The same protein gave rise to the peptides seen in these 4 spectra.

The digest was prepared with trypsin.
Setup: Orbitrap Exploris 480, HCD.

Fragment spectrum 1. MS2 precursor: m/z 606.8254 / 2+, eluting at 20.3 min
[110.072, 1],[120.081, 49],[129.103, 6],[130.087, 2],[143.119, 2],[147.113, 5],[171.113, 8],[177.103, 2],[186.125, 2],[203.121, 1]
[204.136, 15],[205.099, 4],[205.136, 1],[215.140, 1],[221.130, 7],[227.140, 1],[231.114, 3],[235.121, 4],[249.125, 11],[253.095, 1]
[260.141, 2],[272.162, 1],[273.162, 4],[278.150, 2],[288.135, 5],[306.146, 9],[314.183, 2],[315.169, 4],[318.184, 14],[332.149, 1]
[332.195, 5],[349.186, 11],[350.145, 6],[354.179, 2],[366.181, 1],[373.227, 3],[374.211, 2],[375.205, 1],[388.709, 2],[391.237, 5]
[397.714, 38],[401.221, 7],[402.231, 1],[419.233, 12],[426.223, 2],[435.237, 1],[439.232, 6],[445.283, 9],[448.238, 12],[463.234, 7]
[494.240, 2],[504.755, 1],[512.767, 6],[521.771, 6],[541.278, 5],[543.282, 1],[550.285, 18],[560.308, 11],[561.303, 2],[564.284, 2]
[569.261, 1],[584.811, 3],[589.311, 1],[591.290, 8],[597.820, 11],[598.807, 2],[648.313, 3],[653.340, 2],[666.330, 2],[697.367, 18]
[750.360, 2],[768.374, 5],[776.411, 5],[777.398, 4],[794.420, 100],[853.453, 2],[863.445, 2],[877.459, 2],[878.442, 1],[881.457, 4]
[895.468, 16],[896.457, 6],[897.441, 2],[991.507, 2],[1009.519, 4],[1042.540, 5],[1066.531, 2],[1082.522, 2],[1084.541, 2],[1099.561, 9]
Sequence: LGFTPHDIQGK (confidence 99%)
Matched peaks:
- y7, 794.420
- Imm-F, 120.081
- y7++, 397.714
- y10++, 550.285
- y6, 697.367
- y8, 895.468
- y2, 204.136
- b3, 318.184
- y8++, 448.238
- b4, 419.233
- y5, 560.308
- int. FT, 249.125
- y6++, 349.186
- p-H2O++, 597.820
- y4, 445.283
- y10, 1099.561
- int. GFT, 306.146
- b2, 171.113
- int. PHDIQ, 591.290
- int. FT-CO, 221.130
- int. PHDI, 463.234
- b4-H2O, 401.221
- y8-H2O++, 439.232
- int. PHD, 350.145
- y1-H2O, 129.103
- y9-H2O++, 512.767
- y9++, 521.771
- y3, 332.195
- b7, 768.374
- y1, 147.113
- y7-H2O, 776.411
- int. GFT-H2O, 288.135
- y9, 1042.540
- y10-H2O++, 541.278
- a4, 391.237
- int. GF, 205.099
- y7-NH3, 777.398
- b8, 881.457
- b9, 1009.519
- int. PH, 235.121
- y3-NH3, 315.169
- int. PHDIQG, 648.313
- int. FT-H2O, 231.114
- a2, 143.119
- int. HDIQ, 494.240
- b7-H2O, 750.360
- int. GF-CO, 177.103
- y3-H2O, 314.183
- b9-H2O, 991.507
- b10, 1066.531
- b6, 653.340
- y8-H2O, 877.459
- y2-H2O, 186.125
- y1-NH3, 130.087
- b8-H2O, 863.445
- y7-H2O++, 388.709
- y10-NH3, 1082.522
- y5-NH3, 543.282
- int. HD, 253.095
- int. HDI, 366.181
- y8-NH3, 878.442
- Imm-H, 110.072

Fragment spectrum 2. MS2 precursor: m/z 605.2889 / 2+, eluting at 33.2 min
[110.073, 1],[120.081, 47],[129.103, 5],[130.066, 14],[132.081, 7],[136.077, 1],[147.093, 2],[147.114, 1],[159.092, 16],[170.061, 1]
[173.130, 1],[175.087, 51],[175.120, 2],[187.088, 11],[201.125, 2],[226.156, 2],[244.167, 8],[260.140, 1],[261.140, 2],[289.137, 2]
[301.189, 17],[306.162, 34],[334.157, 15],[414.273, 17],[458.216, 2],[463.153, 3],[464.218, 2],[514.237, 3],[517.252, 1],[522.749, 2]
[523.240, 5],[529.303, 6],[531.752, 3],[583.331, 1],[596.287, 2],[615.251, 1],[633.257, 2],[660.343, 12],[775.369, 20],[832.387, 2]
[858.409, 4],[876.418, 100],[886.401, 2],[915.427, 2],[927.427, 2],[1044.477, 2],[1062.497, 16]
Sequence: FWTDMDLGPK (confidence 99%)
Matched peaks:
- y8, 876.418
- Imm-F, 120.081
- a2, 306.162
- y7, 775.369
- y3, 301.189
- y4, 414.273
- y9, 1062.497
- Imm-W, 159.092
- b2, 334.157
- y6, 660.343
- y2, 244.167
- y5, 529.303
- y1-H2O, 129.103
- y9-NH3++, 523.240
- y8-H2O, 858.409
- y9++, 531.752
- int. TDMD, 463.153
- y2-H2O, 226.156
- y9-H2O++, 522.749
- p-H2O++, 596.287
- y1, 147.114

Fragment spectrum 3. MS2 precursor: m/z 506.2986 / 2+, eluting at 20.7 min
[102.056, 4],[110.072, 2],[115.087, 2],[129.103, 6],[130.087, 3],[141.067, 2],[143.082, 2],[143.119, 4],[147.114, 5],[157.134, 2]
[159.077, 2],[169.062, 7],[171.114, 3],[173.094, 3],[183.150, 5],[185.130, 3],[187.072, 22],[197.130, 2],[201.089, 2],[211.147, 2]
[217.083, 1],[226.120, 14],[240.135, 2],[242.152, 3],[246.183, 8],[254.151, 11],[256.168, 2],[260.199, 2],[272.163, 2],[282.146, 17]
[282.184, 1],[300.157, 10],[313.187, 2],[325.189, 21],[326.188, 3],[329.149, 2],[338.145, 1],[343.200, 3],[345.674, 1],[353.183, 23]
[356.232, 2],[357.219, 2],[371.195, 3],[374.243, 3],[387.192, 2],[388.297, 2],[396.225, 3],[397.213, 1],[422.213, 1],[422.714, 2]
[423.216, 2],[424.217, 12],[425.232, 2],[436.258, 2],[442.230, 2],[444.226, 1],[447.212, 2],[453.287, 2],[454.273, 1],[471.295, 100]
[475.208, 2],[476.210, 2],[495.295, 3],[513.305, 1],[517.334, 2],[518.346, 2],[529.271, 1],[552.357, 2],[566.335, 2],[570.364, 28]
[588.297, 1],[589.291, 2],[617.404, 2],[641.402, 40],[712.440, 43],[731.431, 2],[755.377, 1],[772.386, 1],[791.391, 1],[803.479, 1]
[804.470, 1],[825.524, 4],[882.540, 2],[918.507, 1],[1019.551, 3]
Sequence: EGLAAVPQVK (confidence 99%)
Matched peaks:
- y4, 471.295
- y7, 712.440
- y6, 641.402
- y5, 570.364
- b4-H2O, 353.183
- b2, 187.072
- int. VPQ, 325.189
- b3-H2O, 282.146
- int. PQ, 226.120
- b5-H2O, 424.217
- b3, 300.157
- y2, 246.183
- b2-H2O, 169.062
- y1-H2O, 129.103
- y1, 147.114
- int. GL-CO, 143.119
- a1, 102.056
- y8, 825.524
- int. GLA, 242.152
- a4, 343.200
- int. AVPQ, 396.225
- int. LA, 185.130
- y1-NH3, 130.087
- b4, 371.195
- y3, 374.243
- int. GL, 171.114
- y3-NH3, 357.219
- y4-H2O, 453.287
- int. LA-CO, 157.134
- int. AA, 143.082
- b5, 442.230
- y9, 882.540
- y3-H2O, 356.232
- a3, 272.163
- int. AA-CO, 115.087
- a2, 159.077
- int. LAA, 256.168
- int. VP, 197.130
- int. GLAA, 313.187
- y4-NH3, 454.273
Apparently also in the isolation window: AEHHLTTPITDADVEKLK [z=4] - b2 201.089, y2 260.199, b3 338.145, y3 388.297, b4 475.208, y4 517.334, y6 731.431

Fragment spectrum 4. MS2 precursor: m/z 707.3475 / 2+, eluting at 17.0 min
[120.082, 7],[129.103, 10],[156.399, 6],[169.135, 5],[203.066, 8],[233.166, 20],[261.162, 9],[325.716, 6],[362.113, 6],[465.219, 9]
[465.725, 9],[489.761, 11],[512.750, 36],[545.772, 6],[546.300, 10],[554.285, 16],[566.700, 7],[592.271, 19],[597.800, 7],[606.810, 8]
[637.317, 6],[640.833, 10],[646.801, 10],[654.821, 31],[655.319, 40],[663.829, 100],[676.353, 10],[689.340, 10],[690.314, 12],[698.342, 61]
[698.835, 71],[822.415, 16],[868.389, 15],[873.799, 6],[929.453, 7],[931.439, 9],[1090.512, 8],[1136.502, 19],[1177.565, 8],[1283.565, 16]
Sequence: IFERFERESNS (confidence 99%)
Matched peaks:
- p-NH3++, 698.835
- p-H2O++, 698.342
- b10++ isotope, 655.319
- y8++, 512.750
- b10++, 654.821
- a2, 233.166
- y5, 592.271
- y9-NH3, 1136.502
- b6, 822.415
- b8++, 554.285
- y10-NH3, 1283.565
- y7, 868.389
- b7++, 489.761
- b4, 546.300
- b5-NH3, 676.353
- b2, 261.162
- y2-NH3, 203.066
- b9-NH3, 1177.565
- Imm-F, 120.082
- b9++, 597.800
- b8-NH3++, 545.772

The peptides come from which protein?
Heterodisulfide reductase subunit C (C3Y92_00555, A0A4P6HL63, Solidesulfovibrio carbinolicus).

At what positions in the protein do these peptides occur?
EGLAAVPQVK (103-112), FWTDMDLGPK (144-153), LGFTPHDIQGK (160-170), IFERFERESNS (176-186).

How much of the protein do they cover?
23% (42 of 186 residues).